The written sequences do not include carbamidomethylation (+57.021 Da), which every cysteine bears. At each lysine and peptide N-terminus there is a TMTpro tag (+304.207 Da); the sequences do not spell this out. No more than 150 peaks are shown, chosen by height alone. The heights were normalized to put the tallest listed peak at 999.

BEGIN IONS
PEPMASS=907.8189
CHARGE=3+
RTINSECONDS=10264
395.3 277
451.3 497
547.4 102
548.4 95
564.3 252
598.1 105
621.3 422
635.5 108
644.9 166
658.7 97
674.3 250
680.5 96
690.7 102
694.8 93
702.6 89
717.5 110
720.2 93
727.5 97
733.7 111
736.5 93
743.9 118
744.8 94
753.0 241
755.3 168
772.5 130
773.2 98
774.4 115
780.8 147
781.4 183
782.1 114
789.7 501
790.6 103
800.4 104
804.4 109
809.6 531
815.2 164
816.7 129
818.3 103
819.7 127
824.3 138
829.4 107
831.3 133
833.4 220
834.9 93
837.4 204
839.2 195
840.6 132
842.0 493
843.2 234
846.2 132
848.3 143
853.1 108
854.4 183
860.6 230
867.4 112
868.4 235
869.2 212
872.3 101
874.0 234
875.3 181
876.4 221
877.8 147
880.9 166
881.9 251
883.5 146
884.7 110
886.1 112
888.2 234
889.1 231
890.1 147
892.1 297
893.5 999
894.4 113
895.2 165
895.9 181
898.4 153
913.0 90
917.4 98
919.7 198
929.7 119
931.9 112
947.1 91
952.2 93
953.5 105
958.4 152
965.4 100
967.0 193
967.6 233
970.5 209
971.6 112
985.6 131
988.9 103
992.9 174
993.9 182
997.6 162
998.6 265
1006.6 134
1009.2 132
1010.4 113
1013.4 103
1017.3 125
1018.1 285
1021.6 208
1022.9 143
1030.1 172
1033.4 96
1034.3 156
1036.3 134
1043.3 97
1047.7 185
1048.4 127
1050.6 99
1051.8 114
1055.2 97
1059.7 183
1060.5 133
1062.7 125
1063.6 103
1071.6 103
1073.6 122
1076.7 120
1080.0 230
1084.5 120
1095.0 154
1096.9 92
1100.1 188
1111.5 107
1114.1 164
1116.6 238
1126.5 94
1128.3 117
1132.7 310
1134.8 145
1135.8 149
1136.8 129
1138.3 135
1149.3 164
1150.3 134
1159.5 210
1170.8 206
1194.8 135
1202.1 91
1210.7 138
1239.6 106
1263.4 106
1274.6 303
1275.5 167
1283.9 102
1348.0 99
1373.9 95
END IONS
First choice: DFLGFMDTDSALSEVPQLK, strong, 90%
Chemical formula: C110[13C]14H195N23[15N]4O38S
Calculated monoisotopic mass: 2720.4228 Da
Error: +4.4 ppm
Bond coverage: 5 of 18
Source protein: MAX gene-associated protein (MGA, Q8IWI9)
Taxon: Homo sapiens
Explained peaks: y1 (451.3) | y4 (789.7) | y14^2+ (919.7) | y16^2+ (1021.6) | b3 (680.5) | b12^2+ (809.6) | y4 M+1 (790.6)

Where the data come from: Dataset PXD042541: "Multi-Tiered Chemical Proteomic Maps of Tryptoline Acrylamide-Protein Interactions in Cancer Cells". The biological source of the sample is Homo sapiens. The sample: strain: Ramos; material: cells. Proteins were digested with trypsin. Fragmentation used: CID. Low-resolution MS/MS; allow 0.5 m/z on fragment masses.